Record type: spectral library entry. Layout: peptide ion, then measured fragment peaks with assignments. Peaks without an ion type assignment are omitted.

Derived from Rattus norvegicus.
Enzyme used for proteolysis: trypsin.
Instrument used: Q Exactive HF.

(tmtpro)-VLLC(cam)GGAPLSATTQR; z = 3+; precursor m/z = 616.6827
175.119 53 y1
183.149 187 internal-PL-28
211.144 72 internal-PL
218.059 36 internal-C(cam)G
275.081 120 internal-C(cam)GG
298.176 33 internal-PLS
305.214 24 tag ion
376.288 42 a1
404.225 23 y3
404.283 216 b1
505.273 63 y4
517.366 531 b2
576.309 97 y5
602.455 25 a3
630.450 538 b3
645.332 20 y6-18
663.341 519 y6
758.412 22 y7-18
762.485 25 a4
776.425 222 y7
790.481 96 b4
847.502 64 b5
855.467 68 y8-18
856.453 40 y8-17
873.478 999 y8
904.524 259 b6
944.516 32 y9
947.566 66 a7
975.561 170 b7
1001.537 41 y10
1058.558 118 y11
1218.588 30 y12
Confidence: 99%

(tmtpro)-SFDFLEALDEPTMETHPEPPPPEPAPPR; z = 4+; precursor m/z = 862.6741
110.071 49 Imm-H
120.081 235 Imm-F
243.134 66 internal-LE
369.224 40 y3
537.313 173 y5
654.342 439 b3
697.297 92 internal-PTMETH
763.410 59 y7
773.415 50 a4
801.410 999 b4
860.462 130 y8
914.494 428 b5
957.515 104 y9
1043.538 258 b6
1054.568 651 y10
1114.574 168 b7
1183.612 44 y11
1280.663 763 y12
1417.722 100 y13
1518.770 63 y14
1976.953 387 y18
2221.021 251 y20
2334.106 87 y21
2405.143 62 y22
Confidence: 99%

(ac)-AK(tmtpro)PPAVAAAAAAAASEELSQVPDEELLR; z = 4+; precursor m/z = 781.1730
175.119 52 y1
214.119 50 internal-AAA
266.151 119 internal-PPA
285.156 45 internal-AAAA
365.219 96 internal-PPAV
427.229 36 y7-18^2+
436.229 66 y7^2+
436.256 92 internal-PPAVA
507.293 52 internal-PPAVAA
530.330 37 y4
546.358 784 b2
643.411 149 b3
659.372 141 y5
740.465 88 b4
774.400 63 y6
811.500 282 b5
871.452 999 y7
910.568 290 b6
970.521 242 y8
981.606 305 b7
1052.643 274 b8
1081.556 40 y9-17
1098.580 98 y9
1123.680 255 b9
1185.611 247 y10
1194.717 181 b10
1265.754 138 b11
1298.696 87 y11
1336.790 80 b12
1407.829 43 b13
1427.738 56 y12
1643.813 55 y14
Confidence: 99%